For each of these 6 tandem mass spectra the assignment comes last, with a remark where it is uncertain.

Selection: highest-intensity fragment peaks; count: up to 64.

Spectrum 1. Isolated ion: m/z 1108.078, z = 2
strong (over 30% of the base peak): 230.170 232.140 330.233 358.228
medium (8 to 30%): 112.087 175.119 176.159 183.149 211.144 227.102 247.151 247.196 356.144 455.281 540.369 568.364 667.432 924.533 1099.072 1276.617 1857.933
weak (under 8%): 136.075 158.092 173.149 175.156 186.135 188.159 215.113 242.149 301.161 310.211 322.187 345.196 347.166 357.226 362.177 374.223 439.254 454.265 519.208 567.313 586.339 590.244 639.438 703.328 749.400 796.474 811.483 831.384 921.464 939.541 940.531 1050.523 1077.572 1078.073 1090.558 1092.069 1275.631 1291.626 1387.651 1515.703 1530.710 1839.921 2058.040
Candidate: [TMT6plex]-QPLVEQP[Oxidation]EEYALQVNGR
Posterior probability: 35%
Also possible: anything else 65%
Annotation:
m/z 175.119: y1
m/z 232.140: y2
m/z 1291.626: y11
m/z 1857.933: y16
m/z 358.228: b1
m/z 455.281: b2
m/z 568.364: b3
m/z 667.432: b4
m/z 796.474: b5
m/z 924.533: b6
m/z 158.092: y1-NH3
m/z 215.113: y2-NH3
m/z 1530.710: y13-H2O
m/z 1839.921: y16-H2O
m/z 330.233: a1
m/z 540.369: a3
m/z 639.438: a4
m/z 1099.072: prec-H2O++
m/z 183.149: internal-PL-CO
m/z 211.144: internal-PL
m/z 242.149: internal-LQ
m/z 310.211: internal-PLV
m/z 439.254: internal-PLVE
m/z 567.313: internal-PLVEQ
m/z 112.087: Imm-R-NH3
m/z 136.075: Imm-Y
m/z 230.170: intact tag

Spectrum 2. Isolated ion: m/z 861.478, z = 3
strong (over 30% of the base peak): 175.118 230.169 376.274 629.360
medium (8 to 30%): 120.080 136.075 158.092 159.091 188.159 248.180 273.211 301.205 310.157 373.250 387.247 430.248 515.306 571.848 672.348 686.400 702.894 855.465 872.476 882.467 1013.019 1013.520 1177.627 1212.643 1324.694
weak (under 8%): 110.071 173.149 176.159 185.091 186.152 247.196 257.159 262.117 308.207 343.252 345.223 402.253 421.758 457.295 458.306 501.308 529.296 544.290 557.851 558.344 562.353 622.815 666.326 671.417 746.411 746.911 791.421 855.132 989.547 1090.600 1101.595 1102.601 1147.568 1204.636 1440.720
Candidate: [TMT6plex]-AENQK[TMT6plex]LDFSTGNFNVLAVR as its M+1 isotope
Posterior probability: 99%
Also possible: nothing close
Calculated monoisotopic mass: 2580.4066 Da | Share of listed intensity explained: 62%
Annotation:
m/z 175.118: y1
m/z 345.223: y3
m/z 458.306: y4
m/z 671.417: y6
m/z 989.547: y9
m/z 1090.600: y10
m/z 1177.627: y11
m/z 1324.694: y12
m/z 301.205: b1
m/z 430.248: b2
m/z 544.290: b3
m/z 672.348: b4
m/z 515.306: b5++
m/z 571.848: b6++
m/z 629.360: b7++
m/z 702.894: b8++
m/z 746.411: b9++
m/z 882.467: b12++
m/z 1013.019: b14++
m/z 158.092: y1-NH3
m/z 257.159: y2-NH3
m/z 273.211: a1
m/z 402.253: a2
m/z 855.132: prec-H2O+++
m/z 855.465: prec-NH3+++
m/z 262.117: internal-NF
m/z 120.080: Imm-F
m/z 230.169: intact tag
m/z 746.911: b9++ M+1
m/z 1013.520: b14++ M+1

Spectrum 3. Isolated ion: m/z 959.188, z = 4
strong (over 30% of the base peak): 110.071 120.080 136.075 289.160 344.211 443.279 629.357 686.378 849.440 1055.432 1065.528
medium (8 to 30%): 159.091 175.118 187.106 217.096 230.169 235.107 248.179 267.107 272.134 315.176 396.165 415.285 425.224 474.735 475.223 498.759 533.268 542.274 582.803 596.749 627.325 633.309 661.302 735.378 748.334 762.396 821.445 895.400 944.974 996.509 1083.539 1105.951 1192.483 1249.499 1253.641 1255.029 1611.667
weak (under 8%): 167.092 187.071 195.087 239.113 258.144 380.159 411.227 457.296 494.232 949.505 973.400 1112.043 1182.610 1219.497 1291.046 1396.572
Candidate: [TMT6plex]-NVWGYFSVAAAGGLHEFADSQFGHC[Carbamidomethyl]FSWGENR as its M+1 isotope
Posterior probability: 98%
Also possible: nothing close
Calculated monoisotopic mass: 3831.7480 Da | Share of listed intensity explained: 82%
Annotation:
m/z 175.118: y1
m/z 289.160: y2
m/z 475.223: y4
m/z 661.302: y5
m/z 748.334: y6
m/z 895.400: y7
m/z 1055.432: y8
m/z 1192.483: y9
m/z 596.749: y9++
m/z 1249.499: y10
m/z 1396.572: y11
m/z 1611.667: y13
m/z 1105.951: y18++
m/z 1255.029: y22++
m/z 344.211: b1
m/z 443.279: b2
m/z 629.357: b3
m/z 686.378: b4
m/z 849.440: b5
m/z 996.509: b6
m/z 1083.539: b7
m/z 1182.610: b8
m/z 1253.641: b9
m/z 944.974: b16++
m/z 272.134: y2-NH3
m/z 1065.528: b7-H2O
m/z 415.285: a2
m/z 821.445: a5
m/z 167.092: internal-GH-CO
m/z 187.071: internal-AD
m/z 187.106: internal-SV
m/z 195.087: internal-GH
m/z 217.096: internal-FS-H2O
m/z 235.107: internal-FS
m/z 239.113: internal-HE-CO
m/z 258.144: internal-SVA
m/z 267.107: internal-HE
m/z 110.071: Imm-H
m/z 120.080: Imm-F
m/z 136.075: Imm-Y
m/z 159.091: Imm-W
m/z 230.169: intact tag

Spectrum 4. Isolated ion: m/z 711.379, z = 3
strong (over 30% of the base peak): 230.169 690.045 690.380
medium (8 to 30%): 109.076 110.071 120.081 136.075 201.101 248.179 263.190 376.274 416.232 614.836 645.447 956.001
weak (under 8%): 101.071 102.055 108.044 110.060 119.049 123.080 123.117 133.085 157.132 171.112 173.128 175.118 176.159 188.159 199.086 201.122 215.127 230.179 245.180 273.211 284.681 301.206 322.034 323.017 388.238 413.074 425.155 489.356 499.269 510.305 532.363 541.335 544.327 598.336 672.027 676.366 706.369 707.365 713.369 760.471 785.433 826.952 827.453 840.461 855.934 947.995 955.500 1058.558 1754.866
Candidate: [TMT6plex]-ADM[Oxidation]VIEAVFEDLGVK[TMT6plex] + a sodium ion in place of a proton (+21.982 Da) (site open)
Posterior probability: 90%
Also possible: nothing close
Annotation:
m/z 376.274: y1
m/z 532.363: y3
m/z 645.447: y4
m/z 760.471: y5
m/z 1058.558: y7
m/z 614.836: y9++
m/z 785.433: y12++
m/z 301.206: b1
m/z 416.232: b2
m/z 499.269: b3-CH4SO
m/z 598.336: b4-CH4SO
m/z 840.461: b6-CH4SO
m/z 273.211: a1
m/z 388.238: a2
m/z 690.045: prec-CH4SO+++
m/z 102.055: Imm-E
m/z 120.081: Imm-F
m/z 230.169: intact tag
m/z 690.380: prec-CH4SO+++ M+1

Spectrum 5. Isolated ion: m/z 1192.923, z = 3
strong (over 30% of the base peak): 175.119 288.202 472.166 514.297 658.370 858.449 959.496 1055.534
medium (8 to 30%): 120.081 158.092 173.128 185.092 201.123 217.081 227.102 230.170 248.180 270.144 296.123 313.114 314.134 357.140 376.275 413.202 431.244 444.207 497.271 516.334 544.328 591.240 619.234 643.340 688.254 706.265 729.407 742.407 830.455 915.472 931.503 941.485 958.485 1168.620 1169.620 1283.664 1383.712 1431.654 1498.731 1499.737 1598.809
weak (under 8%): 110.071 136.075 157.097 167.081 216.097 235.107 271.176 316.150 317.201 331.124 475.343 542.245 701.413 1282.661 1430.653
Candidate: [TMT6plex]-SGGINAETPSGDDFSLSLVDTNLPSEVEPELR as its M+2 isotope
Posterior probability: 99%
Also possible: nothing close
Calculated monoisotopic mass: 3573.7525 Da | Share of listed intensity explained: 91%
Annotation:
m/z 175.119: y1
m/z 288.202: y2
m/z 514.297: y4
m/z 643.340: y5
m/z 742.407: y6
m/z 958.485: y8
m/z 1055.534: y9
m/z 1168.620: y10
m/z 1282.661: y11
m/z 1383.712: y12
m/z 1498.731: y13
m/z 317.201: b1
m/z 431.244: b3
m/z 544.328: b4
m/z 658.370: b5
m/z 729.407: b6
m/z 858.449: b7
m/z 959.496: b8
m/z 1430.653: b13
m/z 158.092: y1-NH3
m/z 271.176: y2-NH3
m/z 497.271: y4-NH3
m/z 941.485: b8-H2O
m/z 516.334: a4
m/z 701.413: a6
m/z 830.455: a7
m/z 931.503: a8
m/z 157.097: internal-PS-CO
m/z 167.081: internal-PS-H2O
m/z 173.128: internal-SL-CO
m/z 185.092: internal-PS
m/z 201.123: internal-SL
m/z 216.097: internal-TN
m/z 217.081: internal-DT
m/z 227.102: internal-EP
m/z 235.107: internal-FS
m/z 296.123: internal-PSE-H2O
m/z 313.114: internal-DTN-H2O
m/z 314.134: internal-PSE
m/z 316.150: internal-VDT
m/z 331.124: internal-DTN
m/z 357.140: internal-PSGD
m/z 413.202: internal-PSEV
m/z 444.207: internal-DTNL
m/z 472.166: internal-PSGDD
m/z 542.245: internal-PSEVE
m/z 619.234: internal-PSGDDF
m/z 120.081: Imm-F
m/z 230.170: intact tag
m/z 1169.620: y10 M+1
m/z 1283.664: y11 M+1
m/z 1431.654: b13 M+1
m/z 1499.737: y13 M+1

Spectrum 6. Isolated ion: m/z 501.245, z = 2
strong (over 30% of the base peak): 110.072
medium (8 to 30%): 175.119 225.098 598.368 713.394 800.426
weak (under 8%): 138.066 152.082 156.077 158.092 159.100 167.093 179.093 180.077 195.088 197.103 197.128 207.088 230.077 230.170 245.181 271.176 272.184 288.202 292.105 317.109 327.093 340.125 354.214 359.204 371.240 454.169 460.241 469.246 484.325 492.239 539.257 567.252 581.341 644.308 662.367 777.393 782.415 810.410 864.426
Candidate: HSDNIM[Oxidation]IR
Posterior probability: 99%
Also possible: nothing close
Calculated monoisotopic mass: 1000.4760 Da | Share of listed intensity explained: 81%
Annotation:
m/z 175.119: y1
m/z 288.202: y2
m/z 662.367: y5
m/z 777.393: y6
m/z 864.426: y7
m/z 225.098: b2
m/z 340.125: b3
m/z 454.169: b4
m/z 567.252: b5
m/z 158.092: y1-NH3
m/z 271.176: y2-NH3
m/z 371.240: y3-CH4SO
m/z 484.325: y4-CH4SO
m/z 598.368: y5-CH4SO
m/z 713.394: y6-CH4SO
m/z 800.426: y7-CH4SO
m/z 207.088: b2-H2O
m/z 197.103: a2
m/z 539.257: a5
m/z 469.246: prec-CH4SO++
m/z 492.239: prec-H2O++
m/z 230.077: internal-DN
m/z 317.109: internal-SDN
m/z 110.072: Imm-H

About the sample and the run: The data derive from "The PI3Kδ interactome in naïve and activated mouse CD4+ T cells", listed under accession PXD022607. Sample source (organism): Mus musculus. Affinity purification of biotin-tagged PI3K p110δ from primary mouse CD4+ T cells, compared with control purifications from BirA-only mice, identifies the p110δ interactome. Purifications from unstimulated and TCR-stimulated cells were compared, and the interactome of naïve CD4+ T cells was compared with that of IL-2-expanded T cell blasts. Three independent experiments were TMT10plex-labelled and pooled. Sample details: material: CD4+ T cell blasts; extract: streptavidin affinity purification; mixed: p110δ-AviTag vs control pull-down, unstimulated vs TCR-stimulated. Proteolytic enzyme: trypsin. Mass spectrometer: Q Exactive Plus. Fragmentation method: HCD.